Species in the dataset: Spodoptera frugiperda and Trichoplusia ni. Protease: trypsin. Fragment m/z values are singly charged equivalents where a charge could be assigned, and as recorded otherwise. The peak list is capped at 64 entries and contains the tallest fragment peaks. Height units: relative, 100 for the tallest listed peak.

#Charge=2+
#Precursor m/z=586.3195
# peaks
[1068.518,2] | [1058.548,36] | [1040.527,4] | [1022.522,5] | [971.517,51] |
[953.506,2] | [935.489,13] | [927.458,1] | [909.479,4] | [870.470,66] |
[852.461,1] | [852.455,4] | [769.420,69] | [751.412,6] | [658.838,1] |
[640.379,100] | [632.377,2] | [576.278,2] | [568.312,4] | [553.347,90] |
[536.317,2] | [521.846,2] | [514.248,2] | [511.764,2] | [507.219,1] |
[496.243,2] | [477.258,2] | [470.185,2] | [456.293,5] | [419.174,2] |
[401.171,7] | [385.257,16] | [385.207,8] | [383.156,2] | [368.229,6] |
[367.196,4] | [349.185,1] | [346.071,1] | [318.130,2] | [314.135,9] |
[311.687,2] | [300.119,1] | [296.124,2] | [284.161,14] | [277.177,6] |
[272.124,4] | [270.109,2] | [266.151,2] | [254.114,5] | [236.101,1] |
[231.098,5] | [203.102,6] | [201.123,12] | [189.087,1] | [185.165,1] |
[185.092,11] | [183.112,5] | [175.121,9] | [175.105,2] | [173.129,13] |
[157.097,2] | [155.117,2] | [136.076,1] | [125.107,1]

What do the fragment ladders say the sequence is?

From precursor m/z 586.3195 and charge 2+, the neutral mass comes to 1170.624 Da.

The y series is read from the C-terminus and starts from water plus a proton (19.018):
y1 175.121: +156.103 = R
y3 385.257: +210.136 = possibly L/I + P
y4 456.293: +71.036 = A
y5 553.347: +97.054 = P
y6 640.379: +87.032 = S
y7 769.420: +129.041 = E
y8 870.470: +101.050 = T
y9 971.517: +101.047 = T
y10 1058.548: +87.031 = S
Remainder from the last y ion to MH+: 113.08 = L/I

From these steps alone: LSTTESPA{210.136}R. L stands for leucine or isoleucine, which have the same mass.

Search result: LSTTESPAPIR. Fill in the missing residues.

PI accounts for the 210.136 gap (calc. 210.137).
Total: 1170.624 Da calculated, 1170.624 Da from the precursor.

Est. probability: 99%
Marked peaks: {"y6": 640.379, "y5": 553.347, "y7": 769.420, "y8": 870.470, "y9": 971.517, "y10": 1058.548, "y3": 385.257, "b3-H2O": 284.161, "a2": 173.129, "b2": 201.123, "internal SP": 185.092, "y1": 175.121, "internal ESP": 314.135, "internal TT": 203.102, "y7-H2O": 751.412, "y3-NH3": 368.229, "y5++": 277.177, "internal TE": 231.098, "y4": 456.293, "b2-H2O": 183.112, "y8-H2O": 852.455, "internal TES": 318.130, "y9-H2O++": 477.258, "b5-H2O": 514.248, "internal PAP": 266.151, "y5-NH3": 536.317, "internal SP-CO": 157.097, "y9-H2O": 953.506, "internal ESP-H2O": 296.124, "y6-H2O++": 311.687, "internal TES-H2O": 300.119, "internal ST": 189.087}